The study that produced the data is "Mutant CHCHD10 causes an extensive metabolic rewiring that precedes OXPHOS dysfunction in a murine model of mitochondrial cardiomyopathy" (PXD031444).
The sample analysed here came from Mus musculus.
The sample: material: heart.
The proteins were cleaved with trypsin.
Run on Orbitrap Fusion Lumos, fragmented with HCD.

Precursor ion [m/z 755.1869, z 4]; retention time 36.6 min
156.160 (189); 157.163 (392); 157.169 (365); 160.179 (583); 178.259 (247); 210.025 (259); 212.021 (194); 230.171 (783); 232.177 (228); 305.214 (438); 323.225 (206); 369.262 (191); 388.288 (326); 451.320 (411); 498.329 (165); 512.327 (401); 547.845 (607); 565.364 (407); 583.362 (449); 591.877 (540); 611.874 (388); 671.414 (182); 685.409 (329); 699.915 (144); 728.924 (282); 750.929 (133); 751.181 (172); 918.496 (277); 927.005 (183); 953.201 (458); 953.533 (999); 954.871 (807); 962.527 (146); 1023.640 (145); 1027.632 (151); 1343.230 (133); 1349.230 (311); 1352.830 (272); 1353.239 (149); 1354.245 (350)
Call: [TMTpro]-K[TMTpro]TGQAAGFSYTDANK[TMTpro]NK[TMTpro]
P(correct): 99%
PTMs: a TMTpro tag on the N-terminus, a TMTpro tag on K1, a TMTpro tag on K15 and a TMTpro tag on K17; Elemental formula: C109[13C]28H221N27[15N]8O39; Calculated monoisotopic mass: 3016.7088 Da; Protein match: Cytochrome c, somatic (Cycs, P62897); Neutral mass: 3016.718 Da; Order not fixed by the main ion series: T2-Q4, T11-D12, A13-K15
Fragment matches: 305.214 cleaved tag, 369.262 b1++, 451.320 y1, 512.327 b4++, 547.845 b5++, 565.364 y2, 583.362 b6++, 591.877 y5++, 611.874 b7++, 685.409 b8++, 699.915 y7++, 728.924 b9++, 750.929 p-NH3++++, 751.181 p-NH3++++ isotope, 918.496 b12++, 927.005 y11++, 962.527 y12++, 1023.640 b4